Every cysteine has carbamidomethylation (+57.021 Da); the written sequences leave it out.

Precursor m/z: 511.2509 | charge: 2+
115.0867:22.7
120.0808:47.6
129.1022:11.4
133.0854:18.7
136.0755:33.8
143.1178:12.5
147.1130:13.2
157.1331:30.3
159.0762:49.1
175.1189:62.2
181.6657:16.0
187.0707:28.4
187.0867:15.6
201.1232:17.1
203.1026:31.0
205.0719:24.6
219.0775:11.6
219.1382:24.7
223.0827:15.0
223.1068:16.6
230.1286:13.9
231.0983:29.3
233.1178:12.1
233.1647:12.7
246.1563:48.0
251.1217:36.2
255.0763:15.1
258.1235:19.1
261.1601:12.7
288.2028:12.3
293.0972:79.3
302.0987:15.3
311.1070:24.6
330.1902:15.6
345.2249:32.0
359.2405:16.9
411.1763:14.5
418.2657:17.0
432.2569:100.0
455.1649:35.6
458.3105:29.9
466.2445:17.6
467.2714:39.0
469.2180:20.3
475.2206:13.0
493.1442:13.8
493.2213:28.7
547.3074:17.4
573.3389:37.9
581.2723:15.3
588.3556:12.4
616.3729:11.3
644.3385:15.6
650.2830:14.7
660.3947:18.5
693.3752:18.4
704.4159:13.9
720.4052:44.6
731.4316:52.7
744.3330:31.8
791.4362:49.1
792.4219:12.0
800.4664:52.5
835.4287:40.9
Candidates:
* DADFDVIAR (confident)
Modifications: none
Molecular formula: C44H68N12O16
Calculated monoisotopic mass: 1020.4876 Da
Matched intensity: 25%
Cleavages seen: 7 of 8
Source protein: Ribonuclease VapC11 (vapC11, P9WFA5)
Observed mass: 1020.487 Da
Order not fixed by the main ion series: D1-A2
Annotation:
y(1)	175.1189
y(2)	246.1563
y(3)	359.2405
y(4)	458.3105
y(5)	573.3389
y(6)	720.4052
y(7)	835.4287
b(2)	187.0707
b(3)	302.0987
a(2)	159.0762
imm. F	120.0808

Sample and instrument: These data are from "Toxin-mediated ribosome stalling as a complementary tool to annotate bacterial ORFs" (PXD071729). Source species: Mycobacterium tuberculosis H37Rv. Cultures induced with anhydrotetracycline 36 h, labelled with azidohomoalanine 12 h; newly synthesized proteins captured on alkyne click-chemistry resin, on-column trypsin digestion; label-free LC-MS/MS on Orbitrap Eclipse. The proteins underwent trypsin digestion. MS used: Orbitrap Eclipse.